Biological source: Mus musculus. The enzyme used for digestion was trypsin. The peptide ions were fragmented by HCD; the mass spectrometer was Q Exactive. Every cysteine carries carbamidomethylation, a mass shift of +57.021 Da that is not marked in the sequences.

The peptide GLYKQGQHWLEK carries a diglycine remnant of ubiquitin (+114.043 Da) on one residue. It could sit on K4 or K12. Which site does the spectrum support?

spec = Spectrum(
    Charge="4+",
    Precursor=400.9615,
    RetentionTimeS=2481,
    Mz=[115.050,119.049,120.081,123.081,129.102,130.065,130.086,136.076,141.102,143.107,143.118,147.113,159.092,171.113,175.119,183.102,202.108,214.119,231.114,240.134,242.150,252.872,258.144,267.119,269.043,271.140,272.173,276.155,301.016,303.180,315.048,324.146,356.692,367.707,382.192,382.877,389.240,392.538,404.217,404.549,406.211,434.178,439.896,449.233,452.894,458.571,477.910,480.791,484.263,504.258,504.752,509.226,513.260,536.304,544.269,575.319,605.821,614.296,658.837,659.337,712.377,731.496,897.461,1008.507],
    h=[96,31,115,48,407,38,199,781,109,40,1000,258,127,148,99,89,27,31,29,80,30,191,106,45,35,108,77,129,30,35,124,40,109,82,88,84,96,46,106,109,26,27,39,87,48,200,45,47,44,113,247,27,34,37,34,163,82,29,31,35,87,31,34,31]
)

The peptide is GLYK(gg)QGQHWLEK; the site is K4. Judged by y1 at 147.113, y2 at 276.155 and y4 at 575.319, the fit is to K4 and not to K12.

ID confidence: 99%
Peak labels: y1-H2O = 129.10, y1-NH3 = 130.09, immonium Y = 136.08, a2 = 143.12, y1 = 147.11, immonium W = 159.09, b2 = 171.11, y2-H2O = 258.14, y2 = 276.16, internal-HW = 324.15, y5^2 = 356.69, y3 = 389.24, internal-YK(gg) = 406.21, y7^2 = 449.23, y8-H2O^2 = 504.26, b8-H2O^2 = 504.75, internal-GQHW = 509.23, y8^2 = 513.26, y4 = 575.32, y5 = 712.38, y7 = 897.46, b8-H2O = 1008.51